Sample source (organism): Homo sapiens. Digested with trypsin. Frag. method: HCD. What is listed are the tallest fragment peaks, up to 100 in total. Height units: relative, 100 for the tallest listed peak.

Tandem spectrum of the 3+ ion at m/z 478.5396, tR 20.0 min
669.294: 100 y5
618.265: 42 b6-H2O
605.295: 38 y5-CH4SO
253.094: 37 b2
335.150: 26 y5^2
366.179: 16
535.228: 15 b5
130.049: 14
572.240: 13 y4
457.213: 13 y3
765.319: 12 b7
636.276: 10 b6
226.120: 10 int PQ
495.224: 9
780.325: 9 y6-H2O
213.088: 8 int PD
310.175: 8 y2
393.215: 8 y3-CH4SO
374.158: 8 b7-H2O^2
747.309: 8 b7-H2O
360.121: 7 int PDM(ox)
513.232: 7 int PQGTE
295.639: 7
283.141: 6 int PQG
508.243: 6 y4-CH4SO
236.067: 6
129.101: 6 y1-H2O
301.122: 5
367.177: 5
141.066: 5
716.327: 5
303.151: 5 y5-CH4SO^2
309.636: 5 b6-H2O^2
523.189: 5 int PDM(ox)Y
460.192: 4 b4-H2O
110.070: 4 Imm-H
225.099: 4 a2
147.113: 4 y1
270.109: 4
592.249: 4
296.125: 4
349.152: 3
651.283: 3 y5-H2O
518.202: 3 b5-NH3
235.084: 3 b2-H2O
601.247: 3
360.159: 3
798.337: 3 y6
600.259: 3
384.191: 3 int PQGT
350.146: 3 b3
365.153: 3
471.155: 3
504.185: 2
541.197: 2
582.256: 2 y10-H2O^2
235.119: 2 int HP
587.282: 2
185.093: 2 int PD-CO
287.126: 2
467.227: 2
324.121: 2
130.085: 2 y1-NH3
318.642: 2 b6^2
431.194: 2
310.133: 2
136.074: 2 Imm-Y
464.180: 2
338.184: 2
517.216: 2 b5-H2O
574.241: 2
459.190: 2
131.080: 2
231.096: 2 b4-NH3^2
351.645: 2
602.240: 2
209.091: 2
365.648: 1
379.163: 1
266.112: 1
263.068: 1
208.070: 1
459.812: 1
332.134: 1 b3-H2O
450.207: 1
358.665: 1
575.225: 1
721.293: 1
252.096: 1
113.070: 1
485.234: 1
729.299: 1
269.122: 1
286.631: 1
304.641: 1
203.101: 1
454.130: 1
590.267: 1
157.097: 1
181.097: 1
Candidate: DHPQGTEPDM(ox)YK
Assignment confidence: near certain, 99%
Alternative assignments: nothing close
Calculated monoisotopic mass: 1432.5929 Da; Bond coverage: 9 of 11; Protein: Toll-like receptor 5 (TLR5, O60602); Position in protein: 681-692; Residues the ladder does not order: D1-H2, Q4-G5